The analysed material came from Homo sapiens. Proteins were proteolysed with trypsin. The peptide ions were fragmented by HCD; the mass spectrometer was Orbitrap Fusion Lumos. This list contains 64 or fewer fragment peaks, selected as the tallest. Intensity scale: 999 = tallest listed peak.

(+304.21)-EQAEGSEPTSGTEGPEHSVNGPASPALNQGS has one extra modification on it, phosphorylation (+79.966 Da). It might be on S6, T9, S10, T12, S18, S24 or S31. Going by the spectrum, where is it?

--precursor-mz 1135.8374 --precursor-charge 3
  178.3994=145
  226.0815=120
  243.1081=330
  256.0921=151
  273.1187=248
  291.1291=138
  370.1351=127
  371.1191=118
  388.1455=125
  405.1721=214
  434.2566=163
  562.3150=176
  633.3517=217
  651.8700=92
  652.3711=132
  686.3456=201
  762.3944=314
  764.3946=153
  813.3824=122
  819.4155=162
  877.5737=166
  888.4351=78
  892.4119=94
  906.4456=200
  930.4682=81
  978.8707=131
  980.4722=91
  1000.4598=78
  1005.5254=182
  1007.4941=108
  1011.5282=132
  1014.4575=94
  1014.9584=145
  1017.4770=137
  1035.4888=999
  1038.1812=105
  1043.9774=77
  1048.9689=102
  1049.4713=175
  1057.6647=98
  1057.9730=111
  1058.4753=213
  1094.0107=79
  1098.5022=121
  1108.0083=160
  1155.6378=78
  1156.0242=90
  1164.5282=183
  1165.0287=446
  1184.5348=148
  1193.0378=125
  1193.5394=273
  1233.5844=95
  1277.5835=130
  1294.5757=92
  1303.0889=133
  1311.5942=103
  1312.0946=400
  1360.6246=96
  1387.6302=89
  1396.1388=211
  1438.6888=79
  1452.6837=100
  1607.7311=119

(+304.21)-EQAEGSEPTSGTEGPEHSVNGPAS(+79.97)PALNQGS, with S24 as the site. S24, not S18, is consistent with b(18)++ at 1057.9730, b(20)++ at 1164.5282 and b(21)++ at 1193.0378. Fits S24, not S31: y(3)+ at 291.1291, y(4)+ at 405.1721 and y(7)+ at 686.3456. b(20)++ at 1164.5282, b(21)++ at 1193.0378 and b(13)+ at 1607.7311 will fit S24 but will not fit T12.

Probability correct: 95%
Peak annotations: 243.1081 is NQ internal; 273.1187 is y(3)-H2O+; 291.1291 is y(3)+; 388.1455 is y(4)-NH3+; 405.1721 is y(4)+; 434.2566 is b(1)+; 562.3150 is b(2)+; 633.3517 is b(3)+; 686.3456 is y(7)+; 762.3944 is b(4)+; 819.4155 is b(5)+; 888.4351 is b(6)-H2O+; 906.4456 is b(6)+; 980.4722 is y(11)-H3PO4+; 1007.4941 is a(7)+; 1014.4575 is b(17)++; 1014.9584 is b(17)++ M+1; 1017.4770 is b(7)-H2O+; 1035.4888 is b(7)+; 1048.9689 is b(18)-H2O++; 1049.4713 is b(18)-H2O++ M+1; 1057.9730 is b(18)++; 1058.4753 is b(18)++ M+1; 1098.5022 is b(19)-H2O++; 1156.0242 is b(20)-NH3++; 1164.5282 is b(20)++; 1165.0287 is b(20)++ M+1; 1184.5348 is b(21)-NH3++; 1193.0378 is b(21)++; 1193.5394 is b(21)++ M+1; 1233.5844 is b(9)+; 1311.5942 is b(24)-H3PO4++; 1360.6246 is b(11)-NH3+; 1607.7311 is b(13)+